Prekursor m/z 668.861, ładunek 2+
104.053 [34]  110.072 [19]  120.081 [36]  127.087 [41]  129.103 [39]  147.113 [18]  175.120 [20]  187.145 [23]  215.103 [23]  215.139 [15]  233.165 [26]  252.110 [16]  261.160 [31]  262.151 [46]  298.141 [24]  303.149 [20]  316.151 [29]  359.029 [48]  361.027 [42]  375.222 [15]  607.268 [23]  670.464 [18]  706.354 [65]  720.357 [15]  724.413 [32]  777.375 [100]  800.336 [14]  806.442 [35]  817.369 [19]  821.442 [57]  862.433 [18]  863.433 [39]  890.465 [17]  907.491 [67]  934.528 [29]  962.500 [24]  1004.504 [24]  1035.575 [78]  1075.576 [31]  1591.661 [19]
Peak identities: y1 147.113, y7 806.442, y8 907.491, b2 215.103, b3 316.151, y1-H2O 129.103, y8-NH3 890.465, b3-H2O 298.141, imm(F) 120.081
Proposed peptide: VDTLTGEVNFLK at M+1 - 0.85
Formula: C60H98N14O20
Calculated mass: 1334.7082 Da
Another precursor seems to contribute: (ac)-MKTLGEFIVEK, charge 2, m/z 668.86; its peaks: y3 375.222, y7 821.442, y8 934.528, b8 962.500, y9 1035.575

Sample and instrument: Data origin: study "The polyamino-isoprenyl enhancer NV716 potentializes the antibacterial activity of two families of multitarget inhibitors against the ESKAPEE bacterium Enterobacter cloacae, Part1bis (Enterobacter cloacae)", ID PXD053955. Material from Enterobacter cloacae was analysed. Experimental condition: strain: ATCC 23355; material: cell lysate; extract: streptavidin enrichment of click-labelled proteins. Protein cleavage by trypsin. Note that the instrument was Q Exactive Plus. Fragment peaks have been charge-reduced to 1+ wherever their charge could be determined.